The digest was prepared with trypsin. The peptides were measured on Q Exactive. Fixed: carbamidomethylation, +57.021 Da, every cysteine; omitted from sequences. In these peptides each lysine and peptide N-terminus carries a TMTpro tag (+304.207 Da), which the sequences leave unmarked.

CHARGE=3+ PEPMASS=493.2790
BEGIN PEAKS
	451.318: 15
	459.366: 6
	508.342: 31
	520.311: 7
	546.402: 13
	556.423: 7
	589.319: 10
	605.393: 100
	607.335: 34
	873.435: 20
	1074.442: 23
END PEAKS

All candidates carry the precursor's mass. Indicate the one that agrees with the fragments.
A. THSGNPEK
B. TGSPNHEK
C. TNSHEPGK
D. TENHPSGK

C fits best.

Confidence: 99%
Peaks accounted for:
y1	451.318
y2	508.342
b3-H2O	589.319
y3	605.393
b3	607.335
b5	873.435